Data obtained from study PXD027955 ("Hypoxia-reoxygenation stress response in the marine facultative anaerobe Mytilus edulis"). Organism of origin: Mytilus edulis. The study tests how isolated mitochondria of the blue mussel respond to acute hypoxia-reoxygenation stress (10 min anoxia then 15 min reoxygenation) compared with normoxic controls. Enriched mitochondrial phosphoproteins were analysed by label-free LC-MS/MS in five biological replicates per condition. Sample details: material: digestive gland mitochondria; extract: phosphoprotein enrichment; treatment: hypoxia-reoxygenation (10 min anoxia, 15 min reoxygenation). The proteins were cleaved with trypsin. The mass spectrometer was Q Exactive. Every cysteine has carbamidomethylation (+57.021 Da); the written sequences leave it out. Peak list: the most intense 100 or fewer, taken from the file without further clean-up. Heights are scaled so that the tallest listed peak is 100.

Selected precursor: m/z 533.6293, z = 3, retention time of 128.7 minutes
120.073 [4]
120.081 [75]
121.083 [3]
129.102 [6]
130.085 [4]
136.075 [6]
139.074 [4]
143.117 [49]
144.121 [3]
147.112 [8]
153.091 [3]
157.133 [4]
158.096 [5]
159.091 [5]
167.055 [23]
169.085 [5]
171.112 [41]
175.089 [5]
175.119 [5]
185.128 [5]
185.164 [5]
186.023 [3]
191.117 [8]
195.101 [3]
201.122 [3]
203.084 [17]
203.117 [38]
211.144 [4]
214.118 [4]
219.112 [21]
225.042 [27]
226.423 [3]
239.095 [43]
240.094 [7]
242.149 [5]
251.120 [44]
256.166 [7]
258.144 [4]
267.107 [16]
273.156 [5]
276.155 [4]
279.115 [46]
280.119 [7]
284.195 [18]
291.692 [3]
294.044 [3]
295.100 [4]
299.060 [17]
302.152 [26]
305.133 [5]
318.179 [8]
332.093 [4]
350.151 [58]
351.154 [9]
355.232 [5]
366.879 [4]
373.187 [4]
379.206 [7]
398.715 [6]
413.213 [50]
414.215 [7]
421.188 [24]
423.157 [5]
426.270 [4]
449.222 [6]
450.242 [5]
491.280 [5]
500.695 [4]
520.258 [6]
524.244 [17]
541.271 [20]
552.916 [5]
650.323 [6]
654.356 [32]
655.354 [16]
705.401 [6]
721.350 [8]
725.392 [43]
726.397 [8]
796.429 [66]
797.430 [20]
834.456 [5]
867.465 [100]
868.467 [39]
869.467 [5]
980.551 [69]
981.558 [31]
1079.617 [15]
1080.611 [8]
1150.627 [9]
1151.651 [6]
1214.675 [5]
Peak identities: y1 147.112, y2 276.155, y3 413.213, y4 541.271, y5 654.356, y6 725.392, y7 796.429, y7++ 398.715, y8 867.465, y9 980.551, y10 1079.617, b2 171.112, b3 318.179, b4 449.222, b5 520.258, y1-H2O 129.102, y1-NH3 130.085, y2-H2O 258.144, y4-NH3 524.244, a2 143.117, internal-LA-CO 157.133, internal-MA-CO 175.089, internal-LA 185.128, internal-AF-CO 191.117, internal-MA 203.084, internal-AAA 214.118, internal-AF 219.112, internal-LQ 242.149, internal-FM-CO 251.120, internal-LAA 256.166, internal-HE 267.107, internal-FM 279.115, internal-AVL 284.195, internal-MAV 302.152, internal-AFM 350.151, internal-AVLA 355.232, internal-LQH 379.206, internal-AFMA 421.188, internal-ALQH 450.242, immonium F 120.081, immonium F M+1 121.083, a2 M+1 144.121, internal-FM M+1 280.119, internal-AFM M+1 351.154, y3 M+1 414.215, y5 M+1 655.354, y6 M+1 726.397, y7 M+1 797.430, y8 M+1 868.467, y8 M+2 869.467, y9 M+1 981.558, y10 M+1 1080.611
Possible identities:
- VAFMAVLAAALQHEK | 99%
Modified residues: none | Calculated monoisotopic mass: 1597.8650 Da | Matched intensity: 78% | Protein: Uncharacterized protein (MEDL_47423, A0A8S3TU63) | Protein positions: 403-417 | Stretches of unproven order: V1-A2